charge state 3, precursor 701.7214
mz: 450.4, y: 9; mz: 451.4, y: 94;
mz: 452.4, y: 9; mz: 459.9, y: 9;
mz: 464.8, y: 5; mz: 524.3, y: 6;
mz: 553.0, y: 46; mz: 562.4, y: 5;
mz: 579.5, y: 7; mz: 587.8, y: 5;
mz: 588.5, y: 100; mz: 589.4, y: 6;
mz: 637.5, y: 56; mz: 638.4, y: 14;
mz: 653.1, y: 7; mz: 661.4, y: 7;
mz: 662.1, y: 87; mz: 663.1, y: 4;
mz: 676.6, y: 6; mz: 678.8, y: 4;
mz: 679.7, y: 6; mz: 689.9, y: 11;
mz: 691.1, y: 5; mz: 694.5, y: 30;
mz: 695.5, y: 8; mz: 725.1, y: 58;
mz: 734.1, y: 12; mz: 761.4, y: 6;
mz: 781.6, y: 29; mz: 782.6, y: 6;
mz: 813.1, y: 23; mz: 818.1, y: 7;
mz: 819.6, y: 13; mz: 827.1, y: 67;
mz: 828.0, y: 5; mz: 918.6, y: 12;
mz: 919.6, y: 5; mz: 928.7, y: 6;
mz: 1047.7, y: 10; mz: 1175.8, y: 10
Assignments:
588.5,b9²⁺
451.4,y1
662.1,b10²⁺
827.1,b13²⁺
725.1,b12-H2O²⁺
637.5,y2
553.0,b8²⁺
694.5,y3
781.6,y4
638.4,y2 M+1
819.6,b5
734.1,b12²⁺
918.6,b6
1175.8,b9
1047.7,b7
459.9,b6²⁺
452.4,y1 M+1
695.5,y3 M+1
653.1,b10-H2O²⁺
579.5,b9-H2O²⁺
818.1,b13-H2O²⁺
928.7,y5
782.6,y4 M+1
562.4,b2
464.8,y5²⁺
919.6,b6 M+1
Shortlist:
1) (tmtpro)-QESGIVEGAFSGWK(tmtpro) - 0.99
PTMs: a TMTpro tag on the N-terminus and a TMTpro tag on K14 | Calculated monoisotopic mass: 2102.1293 Da | Intensity explained: 87% | Protein match: DNA topoisomerase 2-binding protein 1 (TOPBP1, Q92547) | Position in protein: 1385-1398 | Protein's organism: Homo sapiens

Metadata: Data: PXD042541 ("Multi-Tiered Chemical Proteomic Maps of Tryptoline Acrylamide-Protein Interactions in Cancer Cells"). Biological source: Homo sapiens. The study maps protein targets of stereochemically defined, alkyne-tagged tryptoline acrylamide electrophiles (stereoprobes) in human cancer cells. It combines protein-directed and cysteine-directed activity-based protein profiling of compound-treated cells. Each run appears to combine several compound treatments in one multiplexed sample. Proteolysis: trypsin. Ion dissociation was performed by CID. Fragment masses are of low resolution, good to about 0.5 m/z.